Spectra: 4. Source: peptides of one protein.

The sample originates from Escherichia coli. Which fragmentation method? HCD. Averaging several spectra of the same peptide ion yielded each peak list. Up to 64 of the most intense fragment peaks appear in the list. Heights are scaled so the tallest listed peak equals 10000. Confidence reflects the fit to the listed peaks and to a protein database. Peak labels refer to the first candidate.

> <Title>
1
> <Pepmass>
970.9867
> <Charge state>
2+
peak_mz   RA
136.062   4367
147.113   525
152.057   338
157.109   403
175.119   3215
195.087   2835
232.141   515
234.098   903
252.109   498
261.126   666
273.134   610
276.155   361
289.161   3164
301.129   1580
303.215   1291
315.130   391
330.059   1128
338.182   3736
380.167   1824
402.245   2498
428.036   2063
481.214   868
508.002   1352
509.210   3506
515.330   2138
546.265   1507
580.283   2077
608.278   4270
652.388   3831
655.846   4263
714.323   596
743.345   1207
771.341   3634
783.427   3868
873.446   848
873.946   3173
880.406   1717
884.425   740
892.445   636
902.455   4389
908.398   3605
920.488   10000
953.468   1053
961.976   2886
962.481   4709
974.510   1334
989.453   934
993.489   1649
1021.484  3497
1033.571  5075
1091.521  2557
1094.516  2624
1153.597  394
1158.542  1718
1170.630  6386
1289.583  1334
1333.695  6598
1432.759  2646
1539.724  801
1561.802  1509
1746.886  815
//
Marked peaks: 175.119 y1, 232.141 y2, 289.161 y3, 402.245 y4, 515.330 y5, 652.388 y6, 783.427 y7, 920.488 y8, 1033.571 y9, 1170.630 y10, 1333.695 y11, 1432.759 y12, 1561.802 y13, 1746.886 y15, 873.946 y15²⁺, 902.455 y16²⁺, 195.087 b2, 252.109 b3, 380.167 b4, 509.210 b5, 608.278 b6, 771.341 b7, 908.398 b8, 1021.484 b9, 1158.542 b10, 1289.583 b11, 1539.724 b13, 157.109 y1-H2O, 1153.597 y10-NH3, 234.098 b3-H2O, 481.214 a5, 580.283 a6, 743.345 a7, 880.406 a8, 993.489 a9, 961.976 parent-H2O²⁺, 962.481 parent-NH3²⁺, 273.134 int. YH-CO, 301.129 int. YH, 315.130 int. GQE
Proposed peptide: HGGQEVYHIHMHLLGGR
Probability correct: 99%

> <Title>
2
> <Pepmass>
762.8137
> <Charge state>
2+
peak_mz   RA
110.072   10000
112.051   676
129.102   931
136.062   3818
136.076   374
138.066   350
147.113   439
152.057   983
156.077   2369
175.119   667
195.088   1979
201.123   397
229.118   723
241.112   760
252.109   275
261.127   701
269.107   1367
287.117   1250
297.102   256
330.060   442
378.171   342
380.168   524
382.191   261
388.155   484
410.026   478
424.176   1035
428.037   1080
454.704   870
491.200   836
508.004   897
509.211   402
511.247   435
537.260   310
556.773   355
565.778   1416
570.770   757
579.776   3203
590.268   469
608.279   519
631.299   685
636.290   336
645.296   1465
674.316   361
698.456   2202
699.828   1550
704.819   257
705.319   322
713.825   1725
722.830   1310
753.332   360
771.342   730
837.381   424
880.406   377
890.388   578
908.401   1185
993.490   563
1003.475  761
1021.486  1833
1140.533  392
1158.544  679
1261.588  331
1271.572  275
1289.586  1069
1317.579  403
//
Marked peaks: 195.088 b2, 252.109 b3, 380.168 b4, 509.211 b5, 608.279 b6, 771.342 b7, 908.401 b8, 454.704 b8²⁺, 1021.486 b9, 511.247 b9²⁺, 1158.544 b10, 579.776 b10²⁺, 1289.586 b11, 645.296 b11²⁺, 491.200 b5-H2O, 590.268 b6-H2O, 753.332 b7-H2O, 890.388 b8-H2O, 1003.475 b9-H2O, 1140.533 b10-H2O, 570.770 b10-H2O²⁺, 1271.572 b11-H2O, 636.290 b11-H2O²⁺, 880.406 a8, 993.490 a9, 1261.588 a11, 713.825 parent-H3PO4²⁺, 201.123 int. EV-CO, 229.118 int. EV, 241.112 int. HM-CO, 269.107 int. HM, 382.191 int. IHM, 110.072 immonium H, 136.076 immonium Y
Proposed peptide: HGGQEVYHIHMH(+79.97)
Probability correct: 99%

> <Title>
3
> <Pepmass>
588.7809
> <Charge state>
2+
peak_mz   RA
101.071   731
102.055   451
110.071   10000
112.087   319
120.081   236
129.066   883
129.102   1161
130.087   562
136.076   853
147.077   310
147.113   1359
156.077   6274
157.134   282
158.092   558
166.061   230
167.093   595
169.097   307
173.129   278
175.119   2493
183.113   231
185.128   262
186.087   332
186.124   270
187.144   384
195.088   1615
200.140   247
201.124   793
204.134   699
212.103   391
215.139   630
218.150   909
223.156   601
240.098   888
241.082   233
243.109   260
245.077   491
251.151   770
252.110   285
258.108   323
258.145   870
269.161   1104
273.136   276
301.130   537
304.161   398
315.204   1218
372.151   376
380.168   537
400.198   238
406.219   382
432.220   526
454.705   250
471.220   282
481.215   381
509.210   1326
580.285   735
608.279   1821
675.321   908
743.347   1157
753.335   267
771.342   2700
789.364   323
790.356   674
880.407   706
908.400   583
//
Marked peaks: 156.077 y1, 269.161 y2, 406.219 y3, 195.088 b2, 252.110 b3, 380.168 b4, 509.210 b5, 608.279 b6, 771.342 b7, 908.400 b8, 454.705 b8²⁺, 251.151 y2-H2O, 753.335 b7-H2O, 167.093 a2, 481.215 a5, 580.285 a6, 743.347 a7, 880.407 a8, 158.092 int. GQ-CO, 186.087 int. GQ, 240.098 int. QE-H2O, 243.109 int. GGQ, 258.108 int. QE, 273.136 int. YH-CO, 301.130 int. YH, 372.151 int. GGQE, 400.198 int. VYH, 101.071 immonium Q, 102.055 immonium E, 110.071 immonium H, 136.076 immonium Y
Proposed peptide: HGGQEVYHIH
Probability correct: 99%

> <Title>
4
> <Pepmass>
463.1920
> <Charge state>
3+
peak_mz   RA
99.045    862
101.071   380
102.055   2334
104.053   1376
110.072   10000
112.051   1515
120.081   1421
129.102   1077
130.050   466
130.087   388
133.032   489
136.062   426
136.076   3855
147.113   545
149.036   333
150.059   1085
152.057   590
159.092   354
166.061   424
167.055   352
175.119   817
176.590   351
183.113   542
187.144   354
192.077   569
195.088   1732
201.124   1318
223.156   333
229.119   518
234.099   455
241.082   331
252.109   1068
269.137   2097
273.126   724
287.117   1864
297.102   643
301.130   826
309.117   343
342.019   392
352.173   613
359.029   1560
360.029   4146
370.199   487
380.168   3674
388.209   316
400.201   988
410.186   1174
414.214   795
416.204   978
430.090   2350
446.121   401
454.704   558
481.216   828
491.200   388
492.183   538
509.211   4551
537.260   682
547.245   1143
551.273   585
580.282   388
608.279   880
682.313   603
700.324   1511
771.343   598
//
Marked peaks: 150.059 y1, 287.117 y2, 400.201 y3, 537.260 y4, 269.137 y4²⁺, 195.088 b2, 252.109 b3, 380.168 b4, 509.211 b5, 608.279 b6, 234.099 b3-H2O, 491.200 b5-H2O, 492.183 b5-NH3, 352.173 a4, 481.216 a5, 580.282 a6, 201.124 int. EV-CO, 229.119 int. EV, 388.209 int. HIH, 101.071 immonium Q, 102.055 immonium E, 104.053 immonium M, 110.072 immonium H, 136.076 immonium Y
Proposed peptide: HGGQEVY(+79.97)HIHM
Probability correct: 99%

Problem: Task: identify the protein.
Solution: Purine nucleoside phosphoramidase (hinT, P0ACE7).

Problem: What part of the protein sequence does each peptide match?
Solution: HGGQEVYHIH (92-101), HGGQEVYHIHM (92-102), HGGQEVYHIHMH (92-103), HGGQEVYHIHMHLLGGR (92-108).

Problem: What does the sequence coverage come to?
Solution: A total of 17 of 119 residues (14%).